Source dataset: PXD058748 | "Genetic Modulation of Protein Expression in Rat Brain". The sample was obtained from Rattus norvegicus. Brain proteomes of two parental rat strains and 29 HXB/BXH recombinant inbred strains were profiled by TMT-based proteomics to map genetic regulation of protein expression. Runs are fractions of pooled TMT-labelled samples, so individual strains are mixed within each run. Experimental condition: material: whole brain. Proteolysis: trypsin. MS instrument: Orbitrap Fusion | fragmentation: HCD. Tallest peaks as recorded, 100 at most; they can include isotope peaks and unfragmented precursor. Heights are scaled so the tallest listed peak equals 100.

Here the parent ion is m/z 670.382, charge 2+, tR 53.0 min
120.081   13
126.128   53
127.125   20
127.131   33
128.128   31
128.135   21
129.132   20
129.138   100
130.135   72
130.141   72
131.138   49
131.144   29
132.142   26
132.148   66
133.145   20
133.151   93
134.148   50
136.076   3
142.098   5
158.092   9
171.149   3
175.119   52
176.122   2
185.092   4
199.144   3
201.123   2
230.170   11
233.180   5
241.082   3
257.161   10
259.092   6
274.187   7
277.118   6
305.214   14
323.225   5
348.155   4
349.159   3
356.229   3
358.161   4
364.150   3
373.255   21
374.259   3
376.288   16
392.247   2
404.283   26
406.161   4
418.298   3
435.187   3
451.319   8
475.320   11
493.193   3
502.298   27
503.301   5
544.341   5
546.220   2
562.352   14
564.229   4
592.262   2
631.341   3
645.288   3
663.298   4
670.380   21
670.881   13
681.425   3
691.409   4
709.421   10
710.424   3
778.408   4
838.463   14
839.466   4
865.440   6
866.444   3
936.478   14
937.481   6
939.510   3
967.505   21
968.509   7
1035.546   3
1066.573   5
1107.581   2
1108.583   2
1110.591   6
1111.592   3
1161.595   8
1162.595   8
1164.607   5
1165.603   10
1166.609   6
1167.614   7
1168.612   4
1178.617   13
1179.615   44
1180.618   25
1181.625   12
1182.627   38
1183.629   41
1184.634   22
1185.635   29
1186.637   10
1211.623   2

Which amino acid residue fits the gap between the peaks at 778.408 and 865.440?
The residue matching the gap of 87.032 is serine (S), residue mass 87.032.

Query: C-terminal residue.
Arginine, i.e. R.

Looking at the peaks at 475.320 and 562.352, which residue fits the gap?
The peaks are 87.032 apart, matching serine (S) with residue mass 87.032.

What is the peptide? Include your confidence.
[TMTpro]-VASFEEVVR
Confidence: 0.99

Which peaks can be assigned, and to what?
120.081 imm(F) | 126.128 tag reporter | 127.125 tag reporter | 127.131 tag reporter | 128.128 tag reporter | 128.135 tag reporter | 129.132 tag reporter | 129.138 tag reporter | 130.135 tag reporter | 130.141 tag reporter | 131.138 tag reporter | 131.144 tag reporter | 132.142 tag reporter | 132.148 tag reporter | 133.145 tag reporter | 133.151 tag reporter | 134.148 tag reporter | 158.092 y1-NH3+ | 171.149 int. VV-CO | 175.119 y1+ | 176.122 y1+ M+1 | 199.144 int. VV | 241.082 int. EE-H2O | 257.161 y2-NH3+ | 259.092 int. EE | 274.187 y2+ | 277.118 int. FE | 305.214 tag ion | 356.229 y3-NH3+ | 358.161 int. EEV | 364.150 int. SFE | 373.255 y3+ | 374.259 y3+ M+1 | 376.288 a1+ | 404.283 b1+ | 406.161 int. FEE | 435.187 int. ASFE | 475.320 b2+ | 493.193 int. SFEE | 502.298 y4+ | 503.301 y4+ M+1 | 544.341 b3-H2O+ | 562.352 b3+ | 631.341 y5+ | 670.380 precursor++ | 670.881 precursor++ M+1 | 681.425 a4+ | 691.409 b4-H2O+ | 709.421 b4+ | 710.424 b4+ M+1 | 778.408 y6+ | 838.463 b5+ | 839.466 b5+ M+1 | 865.440 y7+ | 866.444 y7+ M+1 | 936.478 y8+ | 937.481 y8+ M+1 | 939.510 a6+ | 967.505 b6+ | 968.509 b6+ M+1 | 1066.573 b7+

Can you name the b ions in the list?
b1, b2, b3, b4, b5, b6 and b7.